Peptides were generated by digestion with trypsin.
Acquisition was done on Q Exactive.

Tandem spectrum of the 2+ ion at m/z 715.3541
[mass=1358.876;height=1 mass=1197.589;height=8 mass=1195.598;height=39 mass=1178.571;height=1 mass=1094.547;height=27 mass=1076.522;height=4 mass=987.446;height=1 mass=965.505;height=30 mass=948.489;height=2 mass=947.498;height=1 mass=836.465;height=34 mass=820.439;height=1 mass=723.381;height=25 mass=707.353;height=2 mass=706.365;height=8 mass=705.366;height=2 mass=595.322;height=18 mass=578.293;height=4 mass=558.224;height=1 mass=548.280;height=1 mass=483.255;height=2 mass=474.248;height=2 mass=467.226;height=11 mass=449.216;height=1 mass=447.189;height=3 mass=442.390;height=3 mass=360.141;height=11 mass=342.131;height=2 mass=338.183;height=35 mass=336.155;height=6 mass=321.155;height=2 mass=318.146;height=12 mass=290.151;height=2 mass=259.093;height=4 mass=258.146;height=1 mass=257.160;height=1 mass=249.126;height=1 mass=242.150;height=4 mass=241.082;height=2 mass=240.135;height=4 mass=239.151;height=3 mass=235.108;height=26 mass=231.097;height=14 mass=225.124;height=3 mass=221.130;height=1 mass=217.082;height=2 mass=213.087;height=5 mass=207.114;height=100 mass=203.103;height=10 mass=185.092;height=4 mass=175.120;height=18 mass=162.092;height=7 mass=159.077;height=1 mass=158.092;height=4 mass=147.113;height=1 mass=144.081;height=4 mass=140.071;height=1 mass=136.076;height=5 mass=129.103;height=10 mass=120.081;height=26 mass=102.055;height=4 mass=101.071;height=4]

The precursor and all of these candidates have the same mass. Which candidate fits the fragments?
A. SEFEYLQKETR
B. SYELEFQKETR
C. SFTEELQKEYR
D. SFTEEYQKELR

(C)
How many b and y ions does each candidate match? 2 for A, 1 for B, 12 for C and 8 for D.

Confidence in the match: high, 99%
Matched peaks: a2 at 207.11; y9 at 1195.60; y2 at 338.18; y6 at 836.47; y7 at 965.51; y8 at 1094.55; b2 at 235.11; immonium F at 120.08; y5 at 723.38; y4 at 595.32; y1 at 175.12; internal-TE at 231.10; b3-H2O at 318.15; internal-TEE at 360.14; y3 at 467.23; internal-TE-CO at 203.10; b3 at 336.16; internal-TE-H2O at 213.09; immonium Y at 136.08; internal-KE-H2O at 240.14; immonium Q at 101.07; internal-EE at 259.09; y4-NH3 at 578.29; y1-NH3 at 158.09; internal-LQ at 242.15; immonium E at 102.06; b4-H2O at 447.19; y5-H2O at 705.37; y7-NH3 at 948.49; internal-TEE-H2O at 342.13; y2-NH3 at 321.16; y7-H2O 2+ at 474.25; y7 2+ at 483.26; internal-EE-H2O at 241.08; y7-H2O at 947.50; y3-H2O at 449.22; y9-NH3 at 1178.57; internal-QK at 257.16; internal-FT-CO at 221.13; internal-KE at 258.15; internal-FT at 249.13